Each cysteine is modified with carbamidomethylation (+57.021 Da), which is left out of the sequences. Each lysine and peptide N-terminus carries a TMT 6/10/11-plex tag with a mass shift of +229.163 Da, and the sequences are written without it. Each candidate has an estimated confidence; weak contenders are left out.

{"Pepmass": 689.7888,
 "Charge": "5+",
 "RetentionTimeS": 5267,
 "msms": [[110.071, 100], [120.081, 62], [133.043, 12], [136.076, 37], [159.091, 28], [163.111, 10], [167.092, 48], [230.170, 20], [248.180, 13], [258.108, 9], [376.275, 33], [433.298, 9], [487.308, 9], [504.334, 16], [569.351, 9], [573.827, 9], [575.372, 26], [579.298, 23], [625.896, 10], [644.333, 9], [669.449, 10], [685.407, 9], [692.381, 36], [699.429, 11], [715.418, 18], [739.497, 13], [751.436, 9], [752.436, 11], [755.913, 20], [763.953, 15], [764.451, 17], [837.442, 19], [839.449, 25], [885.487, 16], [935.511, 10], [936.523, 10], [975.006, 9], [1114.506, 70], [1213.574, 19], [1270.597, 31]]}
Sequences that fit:
1. AVVGEEALTSDDLLYLEFLQKFEK	90%
PTMs: only the fixed ones; Matched intensity: 31%; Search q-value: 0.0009; Measured neutral mass: 3443.908 Da
Fragment annotation: 376.275 = y(1) +K, 569.351 = y(5)(2+), 625.896 = y(6)(2+) +L, 699.429 = y(7)(2+) +F, 763.953 = y(8)(2+) +E, 715.418 = y(13)(3+), 685.407 = b(5), 885.487 = b(7) +EA, 487.308 = y(2)-18, 120.081 = imm. F, 136.076 = imm. Y, 230.170 = intact tag, 764.451 = y(8)(2+) iso1

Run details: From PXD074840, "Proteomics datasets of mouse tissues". The origin of the sample is Mus musculus. The sample: strain: C57BL/6N; sex: male and female mixed in TMT set. Digestion enzyme: trypsin. Measured on Orbitrap Exploris 240 (HCD).